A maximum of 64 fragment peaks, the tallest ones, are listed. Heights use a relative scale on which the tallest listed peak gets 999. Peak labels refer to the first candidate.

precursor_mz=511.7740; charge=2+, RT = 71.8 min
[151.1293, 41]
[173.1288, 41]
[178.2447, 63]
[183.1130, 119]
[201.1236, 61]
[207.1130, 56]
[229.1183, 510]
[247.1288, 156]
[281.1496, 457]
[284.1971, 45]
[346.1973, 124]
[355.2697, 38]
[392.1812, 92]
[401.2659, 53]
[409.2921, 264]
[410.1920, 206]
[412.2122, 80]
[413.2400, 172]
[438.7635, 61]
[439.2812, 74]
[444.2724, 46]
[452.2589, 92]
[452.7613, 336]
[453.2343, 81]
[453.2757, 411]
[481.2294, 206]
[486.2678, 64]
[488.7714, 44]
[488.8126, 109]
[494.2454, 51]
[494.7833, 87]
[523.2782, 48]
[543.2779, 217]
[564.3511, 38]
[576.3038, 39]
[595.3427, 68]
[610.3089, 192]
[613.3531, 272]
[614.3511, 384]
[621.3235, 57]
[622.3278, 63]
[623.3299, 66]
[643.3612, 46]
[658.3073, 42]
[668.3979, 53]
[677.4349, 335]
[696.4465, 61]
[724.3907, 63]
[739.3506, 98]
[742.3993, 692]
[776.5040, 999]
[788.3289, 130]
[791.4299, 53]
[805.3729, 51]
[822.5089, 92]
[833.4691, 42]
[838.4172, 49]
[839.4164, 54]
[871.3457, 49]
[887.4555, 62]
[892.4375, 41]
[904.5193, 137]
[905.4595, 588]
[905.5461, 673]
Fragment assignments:
- 281.1496: y2
- 284.1971: b3
- 392.1812: y3-18
- 410.1920: y3
- 413.2400: b4
- 523.2782: y4
- 595.3427: b6-18
- 610.3089: y5
- 613.3531: b6
- 724.3907: b7-18
- 739.3506: y6
- 742.3993: b7
- 838.4172: y7
- 887.4555: b8-18
- 905.4595: b8
Proposed peptide: ALVESLEYV
Confidence: 99%
Mods: none
Precursor error: +0.3 ppm
Bonds covered: 7 of 8
From protein: Midasin (MDN1, Q9NU22)
Location: 4458-4466
Further peaks fit a co-eluting peptide: SIIHILVEV [z=2] - b2 201.1236, y2 247.1288, y3 346.1973, b5 564.3511, b6 677.4349, b7 776.5040, y7 822.5089, b8 905.5461

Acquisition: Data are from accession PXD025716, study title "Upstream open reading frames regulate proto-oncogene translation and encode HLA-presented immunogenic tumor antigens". Source species: Homo sapiens. Recorded for this sample: material: CD34-enriched hematopoietic progenitor cells from mobilized blood; clinical group: benign (no hematological malignancy); extract: HLA class I peptides (W6/32 immunoaffinity); method: nano-LC-MS/MS, Orbitrap Fusion Lumos, CID, positive. No protease was added before measurement. The data were collected using CID fragmentation.